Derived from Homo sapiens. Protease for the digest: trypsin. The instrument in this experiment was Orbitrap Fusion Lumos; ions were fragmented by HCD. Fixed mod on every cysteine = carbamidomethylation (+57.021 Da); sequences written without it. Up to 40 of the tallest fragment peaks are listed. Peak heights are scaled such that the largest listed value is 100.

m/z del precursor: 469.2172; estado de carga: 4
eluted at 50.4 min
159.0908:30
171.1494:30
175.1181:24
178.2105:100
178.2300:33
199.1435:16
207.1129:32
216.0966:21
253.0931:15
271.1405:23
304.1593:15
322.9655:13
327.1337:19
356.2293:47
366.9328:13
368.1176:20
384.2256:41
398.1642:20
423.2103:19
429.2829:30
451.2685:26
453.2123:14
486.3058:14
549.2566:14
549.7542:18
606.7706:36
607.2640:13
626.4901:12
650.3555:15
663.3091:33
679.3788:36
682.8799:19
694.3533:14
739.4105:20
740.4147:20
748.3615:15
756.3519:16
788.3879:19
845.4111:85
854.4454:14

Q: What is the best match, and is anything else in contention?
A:
1. FSQWLDDHPSEK[GG]DR | 0.99

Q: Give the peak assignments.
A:
- immonium W, 159.09
- y1, 175.12
- a2, 207.11
- y6^2, 423.21
- b4, 549.26
- y9^2, 606.77
- b10^2, 607.26
- y10^2, 663.31
- y5, 748.36
- y11^2, 756.35
- y6, 845.41